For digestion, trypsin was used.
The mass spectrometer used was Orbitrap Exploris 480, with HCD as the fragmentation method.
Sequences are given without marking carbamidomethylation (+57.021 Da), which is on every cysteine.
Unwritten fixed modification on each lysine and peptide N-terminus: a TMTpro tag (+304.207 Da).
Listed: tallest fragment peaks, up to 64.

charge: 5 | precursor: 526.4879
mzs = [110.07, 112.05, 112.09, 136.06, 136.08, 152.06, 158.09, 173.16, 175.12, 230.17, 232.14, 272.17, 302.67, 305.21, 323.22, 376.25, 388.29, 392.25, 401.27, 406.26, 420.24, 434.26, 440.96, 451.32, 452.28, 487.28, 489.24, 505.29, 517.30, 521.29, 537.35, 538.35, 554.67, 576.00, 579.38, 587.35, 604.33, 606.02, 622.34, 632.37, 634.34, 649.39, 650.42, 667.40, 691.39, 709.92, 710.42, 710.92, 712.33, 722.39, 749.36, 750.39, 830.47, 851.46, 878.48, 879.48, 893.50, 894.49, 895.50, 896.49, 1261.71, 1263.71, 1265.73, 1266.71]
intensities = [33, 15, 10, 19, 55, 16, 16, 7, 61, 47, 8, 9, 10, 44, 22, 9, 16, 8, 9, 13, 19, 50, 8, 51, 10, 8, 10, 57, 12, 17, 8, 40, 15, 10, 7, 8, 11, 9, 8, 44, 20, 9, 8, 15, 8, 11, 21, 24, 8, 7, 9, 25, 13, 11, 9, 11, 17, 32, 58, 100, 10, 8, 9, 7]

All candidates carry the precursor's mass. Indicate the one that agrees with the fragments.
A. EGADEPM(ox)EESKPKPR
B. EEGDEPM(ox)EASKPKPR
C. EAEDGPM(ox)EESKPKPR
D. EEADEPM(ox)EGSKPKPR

The answer is C. Matching b and y ions: 6 for A, 5 for B, 9 for C and 7 for D.

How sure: 99%
Interpreted peaks:
112.09: imm(R-NH3)
158.09: y1-NH3
175.12: y1
272.17: y2
305.21: intact tag
401.27: y4^2
406.26: a1
434.26: b1
440.96: y6^3
487.28: b2-H2O
505.29: b2
576.00: y9^3
634.34: b3
649.39: internal-ESK
749.36: b4